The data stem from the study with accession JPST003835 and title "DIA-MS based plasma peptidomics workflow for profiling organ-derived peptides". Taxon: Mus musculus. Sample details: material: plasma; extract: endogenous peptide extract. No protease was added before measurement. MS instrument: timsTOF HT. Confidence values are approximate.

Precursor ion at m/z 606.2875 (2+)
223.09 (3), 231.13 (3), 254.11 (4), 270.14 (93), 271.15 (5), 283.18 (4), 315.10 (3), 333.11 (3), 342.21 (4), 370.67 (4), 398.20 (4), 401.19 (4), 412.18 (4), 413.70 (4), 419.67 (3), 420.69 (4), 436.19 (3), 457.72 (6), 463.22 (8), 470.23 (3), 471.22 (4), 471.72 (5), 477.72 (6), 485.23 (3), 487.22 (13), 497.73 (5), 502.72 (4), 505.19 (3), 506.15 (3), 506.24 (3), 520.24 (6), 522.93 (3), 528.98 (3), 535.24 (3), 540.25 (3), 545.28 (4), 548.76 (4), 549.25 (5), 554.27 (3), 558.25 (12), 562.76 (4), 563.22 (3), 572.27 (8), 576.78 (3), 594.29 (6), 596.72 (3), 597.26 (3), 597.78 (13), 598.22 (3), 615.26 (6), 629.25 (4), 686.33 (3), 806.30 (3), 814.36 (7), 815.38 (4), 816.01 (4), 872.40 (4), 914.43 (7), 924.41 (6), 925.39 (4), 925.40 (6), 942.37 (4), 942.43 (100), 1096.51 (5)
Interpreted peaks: 270.14 [y3] | 398.20 [y5] | 487.22 [b5] | 558.25 [b6] | 615.26 [b7] | 814.36 [b9] | 436.19 [b10^2] | 942.43 [b11] | 471.72 [b11^2] | 520.24 [b12^2] | 1096.51 [b13] | 548.76 [b13^2] | 540.25 [b6-H2O] | 597.26 [b7-H2O] | 924.41 [b11-H2O] | 925.40 [b11-NH3] | 914.43 [a11] | 597.78 [precursor-NH3^2]
Shortlist:
- GKDGEAGAQGAPGP (99%)
Modified residues: none
Calculated mass: 1210.5578 Da
Mass error: +2.2 ppm
Explained intensity: 62%
Order not shown by the fragments: G1-E5, A8-Q9